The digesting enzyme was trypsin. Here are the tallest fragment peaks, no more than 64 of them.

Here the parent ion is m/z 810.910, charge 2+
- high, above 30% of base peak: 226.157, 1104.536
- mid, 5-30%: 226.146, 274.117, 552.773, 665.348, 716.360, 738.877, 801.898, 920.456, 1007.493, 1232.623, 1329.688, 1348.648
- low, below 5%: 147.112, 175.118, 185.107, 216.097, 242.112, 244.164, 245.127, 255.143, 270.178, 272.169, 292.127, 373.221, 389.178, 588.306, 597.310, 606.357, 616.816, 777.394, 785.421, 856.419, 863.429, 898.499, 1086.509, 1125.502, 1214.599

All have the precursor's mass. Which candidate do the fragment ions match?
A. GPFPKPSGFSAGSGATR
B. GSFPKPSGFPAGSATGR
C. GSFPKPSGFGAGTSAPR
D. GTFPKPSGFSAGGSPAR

Candidate C, GSFPKPSGFGAGTSAPR. The b and y ions that match come to 1 for A, 14 for B, 16 for C and 1 for D.

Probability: 0.99
Peak labels:
y1: 175.12
int(PSG): 242.11
int(FP): 245.13
y2-NH3: 255.14
y2: 272.17
b3-H2O: 274.12
b3: 292.13
int(FPK): 373.22
b4: 389.18
y12(2+): 552.77
y6: 588.31
b6-NH3: 597.31
y13(2+): 616.82
y14(2+): 665.35
y8: 716.36
y15(2+): 738.88
precursor-H2O(2+): 801.90
y9: 863.43
y10: 920.46
y11: 1007.49
y12-H2O: 1086.51
y12: 1104.54
y13-H2O: 1214.60
y13: 1232.62
y14: 1329.69